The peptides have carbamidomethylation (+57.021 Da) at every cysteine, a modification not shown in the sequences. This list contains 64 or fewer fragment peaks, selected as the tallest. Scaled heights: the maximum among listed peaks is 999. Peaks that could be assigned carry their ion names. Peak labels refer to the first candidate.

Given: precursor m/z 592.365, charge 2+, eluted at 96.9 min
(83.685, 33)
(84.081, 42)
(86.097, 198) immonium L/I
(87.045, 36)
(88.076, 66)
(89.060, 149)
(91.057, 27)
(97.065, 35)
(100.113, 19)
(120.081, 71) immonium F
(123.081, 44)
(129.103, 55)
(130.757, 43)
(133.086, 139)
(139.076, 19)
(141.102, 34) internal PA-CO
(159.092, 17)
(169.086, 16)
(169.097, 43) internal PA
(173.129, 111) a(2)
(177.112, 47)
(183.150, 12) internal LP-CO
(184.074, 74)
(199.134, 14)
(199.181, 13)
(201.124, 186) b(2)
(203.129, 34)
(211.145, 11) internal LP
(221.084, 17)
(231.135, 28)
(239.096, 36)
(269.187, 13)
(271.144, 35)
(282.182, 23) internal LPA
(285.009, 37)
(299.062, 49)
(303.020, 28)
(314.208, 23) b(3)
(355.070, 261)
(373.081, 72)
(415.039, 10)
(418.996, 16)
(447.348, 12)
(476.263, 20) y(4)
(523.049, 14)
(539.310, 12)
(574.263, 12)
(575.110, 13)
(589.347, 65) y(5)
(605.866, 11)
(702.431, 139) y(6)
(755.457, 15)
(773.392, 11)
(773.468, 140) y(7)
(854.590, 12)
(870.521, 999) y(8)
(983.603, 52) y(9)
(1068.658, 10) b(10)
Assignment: SLLPALLRFGP
Est. probability: 0.99
Alternatives: none in contention
Modified residues: none | Molecular formula: C57H94N14O13 | Matched intensity: 57% | Taxon: Homo sapiens | Precursor neutral mass: 1182.715 Da

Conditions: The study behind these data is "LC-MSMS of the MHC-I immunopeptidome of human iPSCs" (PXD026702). Organism(s): Homo sapiens. Conditions of this sample: strain: Fibro-iPSC; material: cells; treatment: untreated; extract: MHC class I immunoprecipitation (W6/32). No protease step here; the peptides were measured undigested. Acquisition instrument: Q Exactive HF.